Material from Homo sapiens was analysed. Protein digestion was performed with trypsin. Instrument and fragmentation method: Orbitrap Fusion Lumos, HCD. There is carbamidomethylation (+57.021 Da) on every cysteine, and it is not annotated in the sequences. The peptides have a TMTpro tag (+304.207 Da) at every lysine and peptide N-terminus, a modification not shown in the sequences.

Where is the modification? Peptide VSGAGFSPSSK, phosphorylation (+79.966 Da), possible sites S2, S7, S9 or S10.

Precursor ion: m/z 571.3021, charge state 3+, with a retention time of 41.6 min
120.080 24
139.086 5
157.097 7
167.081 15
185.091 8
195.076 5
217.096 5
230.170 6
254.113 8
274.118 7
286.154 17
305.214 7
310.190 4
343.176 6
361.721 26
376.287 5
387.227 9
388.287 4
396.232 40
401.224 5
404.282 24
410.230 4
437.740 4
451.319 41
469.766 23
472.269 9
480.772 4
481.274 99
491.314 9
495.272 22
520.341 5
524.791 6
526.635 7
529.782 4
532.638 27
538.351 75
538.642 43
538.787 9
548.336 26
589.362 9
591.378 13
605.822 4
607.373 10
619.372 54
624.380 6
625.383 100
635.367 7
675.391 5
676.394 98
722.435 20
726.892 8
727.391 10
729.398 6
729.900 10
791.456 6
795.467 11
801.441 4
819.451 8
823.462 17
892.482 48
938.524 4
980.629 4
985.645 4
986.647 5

S7, not S9, is consistent with y4²⁺ at 361.721, y3 at 625.383 and y4 at 722.435. When tested against y4²⁺ at 361.721, y2 at 538.351 and y3 at 625.383, the placement at S7 holds and the placement at S10 does not. ion(s): b3 at 548.336, b4 at 619.372 and b5 at 676.394 | fits: S7 | does not fit: S2. Assigned site S7: VSGAGFS[+79.9663]PSSK.

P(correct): 99%
Identified fragments: 120.08 -> Imm-F, 157.10 -> PS-CO internal, 167.08 -> PS-H2O internal, 185.09 -> PS internal, 305.21 -> cleaved tag, 361.72 -> y4²⁺, 376.29 -> a1, 396.23 -> y5-H3PO4²⁺, 404.28 -> b1, 451.32 -> y1, 469.77 -> y6-H3PO4²⁺, 491.31 -> b2, 520.34 -> a3, 538.35 -> y2, 538.64 -> precursor-H3PO4³⁺, 548.34 -> b3, 591.38 -> a4, 605.82 -> y10-H3PO4²⁺, 607.37 -> y3-H2O, 619.37 -> b4, 625.38 -> y3, 676.39 -> b5, 722.44 -> y4, 791.46 -> y5-H3PO4, 795.47 -> a6, 823.46 -> b6, 892.48 -> b7-H3PO4, 938.52 -> y6-H3PO4